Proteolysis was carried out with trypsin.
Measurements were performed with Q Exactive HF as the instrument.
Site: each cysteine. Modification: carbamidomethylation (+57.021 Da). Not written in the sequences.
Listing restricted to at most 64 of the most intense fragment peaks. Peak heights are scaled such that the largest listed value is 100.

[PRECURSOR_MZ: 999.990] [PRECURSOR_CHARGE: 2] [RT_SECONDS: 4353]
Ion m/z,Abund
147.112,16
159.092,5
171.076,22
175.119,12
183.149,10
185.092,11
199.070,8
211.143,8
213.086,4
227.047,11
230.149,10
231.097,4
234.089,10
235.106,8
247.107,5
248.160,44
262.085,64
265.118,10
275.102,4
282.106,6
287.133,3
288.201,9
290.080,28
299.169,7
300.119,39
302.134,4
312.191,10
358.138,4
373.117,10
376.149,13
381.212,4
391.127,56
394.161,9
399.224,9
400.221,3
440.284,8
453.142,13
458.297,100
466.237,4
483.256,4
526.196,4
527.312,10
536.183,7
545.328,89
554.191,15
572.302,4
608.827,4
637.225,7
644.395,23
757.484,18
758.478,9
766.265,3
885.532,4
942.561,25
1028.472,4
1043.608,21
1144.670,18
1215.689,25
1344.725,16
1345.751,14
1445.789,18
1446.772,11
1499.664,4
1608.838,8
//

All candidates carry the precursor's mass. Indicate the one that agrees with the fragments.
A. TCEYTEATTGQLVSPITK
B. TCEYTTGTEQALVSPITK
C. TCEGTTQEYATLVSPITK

A, which is TCEYTEATTGQLVSPITK.

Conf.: 0.99
Ions assigned: 147.112: y1; 183.149: int(PI-28); 185.092: int(SP); 211.143: int(PI); 213.086: int(TE-18); 230.149: y2-18; 231.097: int(TE); 234.089: a2; 247.107: int(YT-18); 248.160: y2; 262.085: b2; 265.118: int(YT); 287.133: int(TGQ); 290.080: int(CE); 299.169: int(GQL); 302.134: int(TEA); 312.191: int(PIT); 373.117: b3-18; 376.149: int(EYT-18); 391.127: b3; 394.161: int(EYT); 399.224: int(SPIT); 400.221: int(TGQL); 440.284: y4-18; 453.142: int(CEY); 458.297: y4; 526.196: a4; 527.312: y5-18; 536.183: b4-18; 545.328: y5; 554.191: b4; 637.225: b5-18; 644.395: y6; 757.484: y7; 766.265: b6-18; 885.532: y8; 942.561: y9; 1043.608: y10; 1144.670: y11; 1215.689: y12; 1344.725: y13; 1445.789: y14; 1608.838: y15